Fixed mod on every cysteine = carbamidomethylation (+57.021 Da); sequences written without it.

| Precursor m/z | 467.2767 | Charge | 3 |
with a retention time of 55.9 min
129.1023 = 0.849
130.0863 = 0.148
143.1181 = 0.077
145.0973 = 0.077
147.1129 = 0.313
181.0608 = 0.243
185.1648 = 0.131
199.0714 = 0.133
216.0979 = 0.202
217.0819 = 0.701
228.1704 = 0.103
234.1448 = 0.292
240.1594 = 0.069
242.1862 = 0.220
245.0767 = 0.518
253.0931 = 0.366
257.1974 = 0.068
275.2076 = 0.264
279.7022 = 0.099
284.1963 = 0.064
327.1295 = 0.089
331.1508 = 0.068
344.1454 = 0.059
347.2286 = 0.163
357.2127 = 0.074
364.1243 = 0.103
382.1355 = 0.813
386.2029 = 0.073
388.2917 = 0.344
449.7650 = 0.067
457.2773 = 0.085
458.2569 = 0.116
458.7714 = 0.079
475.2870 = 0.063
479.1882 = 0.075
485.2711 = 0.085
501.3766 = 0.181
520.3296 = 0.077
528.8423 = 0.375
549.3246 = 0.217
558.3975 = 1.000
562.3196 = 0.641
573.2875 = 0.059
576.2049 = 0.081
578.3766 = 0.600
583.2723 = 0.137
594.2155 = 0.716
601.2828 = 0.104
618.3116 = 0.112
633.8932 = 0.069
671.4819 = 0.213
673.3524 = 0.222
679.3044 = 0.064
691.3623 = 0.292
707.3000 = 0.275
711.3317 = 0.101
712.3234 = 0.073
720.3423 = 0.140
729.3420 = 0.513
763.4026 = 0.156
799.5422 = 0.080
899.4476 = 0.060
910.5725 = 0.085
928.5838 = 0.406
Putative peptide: DEVKEQLGILKK (99%)
Theoretical neutral mass: 1398.8082 Da
Precursor error: +0.0 ppm
Matched intensity: 56%
Protein match: Structural maintenance of chromosomes protein 4 (SMC4, Q12267)
Taxon: Saccharomyces cerevisiae
Observed mass: 1398.808 Da
Order not shown by the fragments: D1-E2
Matched peaks: 129.1023 (y1-18), 130.0863 (y1-17), 147.1129 (y1), 217.0819 (a2), 228.1704 (internal VK), 242.1862 (internal LK), 245.0767 (b2), 257.1974 (y2-18), 275.2076 (y2), 279.7022 (y5^2), 284.1963 (internal LGI), 344.1454 (b3), 357.2127 (internal EVK), 386.2029 (internal KEQ), 388.2917 (y3), 485.2711 (internal VKEQ), 501.3766 (y4), 520.3296 (y9-17^2), 528.8423 (y9^2), 558.3975 (y5), 573.2875 (a5), 578.3766 (y10^2), 583.2723 (b5-18), 601.2828 (b5), 633.8932 (y11-18^2), 671.4819 (y6), 711.3317 (b6-18), 729.3420 (b6), 799.5422 (y7), 899.4476 (b8), 910.5725 (y8-18), 928.5838 (y8)
Likely co-fragmented peptide: DHEPDLESQISK [z=3] - 234.1448 (y2), 253.0931 (b2), 347.2286 (y3), 382.1355 (b3), 475.2870 (y4), 479.1882 (b4), 562.3196 (y5), 594.2155 (b5), 691.3623 (y6), 707.3000 (b6)

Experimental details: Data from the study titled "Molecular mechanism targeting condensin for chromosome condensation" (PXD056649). Taxon: Saccharomyces cerevisiae. Experimental condition: material: recombinant full-length Sgo1 with condensin holo-complex; treatment: BS3 crosslinking; extract: gel band, GluC then trypsin digest. The enzyme used for digestion was trypsin. Data were collected on Orbitrap Fusion Lumos.